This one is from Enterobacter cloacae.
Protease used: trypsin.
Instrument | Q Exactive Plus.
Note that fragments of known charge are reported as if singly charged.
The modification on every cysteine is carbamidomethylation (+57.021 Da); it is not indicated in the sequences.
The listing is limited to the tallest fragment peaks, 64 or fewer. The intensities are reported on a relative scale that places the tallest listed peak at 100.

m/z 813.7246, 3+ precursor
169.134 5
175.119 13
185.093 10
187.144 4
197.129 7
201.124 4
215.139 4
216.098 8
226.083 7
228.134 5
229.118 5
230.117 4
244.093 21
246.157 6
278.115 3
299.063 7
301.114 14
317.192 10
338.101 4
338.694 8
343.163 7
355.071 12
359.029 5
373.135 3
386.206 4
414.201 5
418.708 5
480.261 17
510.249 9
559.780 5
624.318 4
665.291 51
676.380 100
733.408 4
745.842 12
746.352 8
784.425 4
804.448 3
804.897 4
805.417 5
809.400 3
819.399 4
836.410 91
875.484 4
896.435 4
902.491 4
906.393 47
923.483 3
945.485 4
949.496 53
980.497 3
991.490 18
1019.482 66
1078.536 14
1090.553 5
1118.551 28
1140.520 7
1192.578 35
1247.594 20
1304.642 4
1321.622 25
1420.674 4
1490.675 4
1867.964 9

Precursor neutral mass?
M = (m/z − 1.00728) × 3 = 2438.152 Da.

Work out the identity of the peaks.
175.119 -> y1 | 246.157 -> y2 | 317.192 -> y3 | 480.261 -> y4 | 676.380 -> y6 | 338.694 -> y6^2 | 836.410 -> y7 | 418.708 -> y7^2 | 949.496 -> y8 | 1078.536 -> y9 | 1192.578 -> y10 | 1321.622 -> y11 | 665.291 -> b5 | 906.393 -> b8 | 1019.482 -> b9 | 510.249 -> b9^2 | 1118.551 -> b10 | 559.780 -> b10^2 | 1247.594 -> b11 | 1490.675 -> b13 | 745.842 -> b13^2 | 991.490 -> a9 | 1090.553 -> a10 | 169.134 -> internal PV-28 | 185.093 -> internal PS | 197.129 -> internal PV | 201.124 -> internal VE-28 | 216.098 -> internal EN-28 | 226.083 -> internal EN-18 | 229.118 -> internal VE | 244.093 -> internal EN | 343.163 -> internal VEN | 373.135 -> internal ENE

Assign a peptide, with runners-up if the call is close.
1. YRETDPSGIVENELCPVYAAR	99%